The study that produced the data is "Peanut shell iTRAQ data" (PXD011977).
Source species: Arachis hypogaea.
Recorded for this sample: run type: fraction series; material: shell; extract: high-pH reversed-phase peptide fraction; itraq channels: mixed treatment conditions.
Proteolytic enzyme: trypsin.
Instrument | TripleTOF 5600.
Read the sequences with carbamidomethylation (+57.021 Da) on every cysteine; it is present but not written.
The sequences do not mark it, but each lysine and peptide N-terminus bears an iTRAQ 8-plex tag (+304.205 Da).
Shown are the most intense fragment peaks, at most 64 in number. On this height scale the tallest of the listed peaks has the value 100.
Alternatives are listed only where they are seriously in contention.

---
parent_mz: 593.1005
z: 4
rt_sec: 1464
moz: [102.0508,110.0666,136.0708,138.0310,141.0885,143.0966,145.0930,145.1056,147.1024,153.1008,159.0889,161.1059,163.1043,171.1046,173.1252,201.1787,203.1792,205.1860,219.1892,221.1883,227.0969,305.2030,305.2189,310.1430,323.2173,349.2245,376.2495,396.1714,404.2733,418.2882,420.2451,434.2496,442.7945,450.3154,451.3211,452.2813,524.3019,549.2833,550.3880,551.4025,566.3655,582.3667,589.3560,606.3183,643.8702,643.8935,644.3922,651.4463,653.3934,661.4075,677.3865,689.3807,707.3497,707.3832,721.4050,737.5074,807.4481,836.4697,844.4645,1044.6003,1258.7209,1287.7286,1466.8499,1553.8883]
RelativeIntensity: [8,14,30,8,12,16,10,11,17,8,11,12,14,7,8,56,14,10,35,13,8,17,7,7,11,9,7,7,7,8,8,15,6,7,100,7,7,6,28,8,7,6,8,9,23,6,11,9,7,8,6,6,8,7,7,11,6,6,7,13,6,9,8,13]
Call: KFCLEPTSFTVK (prob. 0.99)
Molecular formula: C88[13C]21H177N24[15N]3O28S; Mass error: +5.7 ppm; Matched intensity: 26%; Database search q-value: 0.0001
Peak identities: b2²⁺ 442.7945, y1 451.3211, y2 550.3880, b5²⁺ 643.8702, y3 651.4463, b1 737.5074, b3 1044.6003, b7-H2O 1466.8499, b8-H2O 1553.8883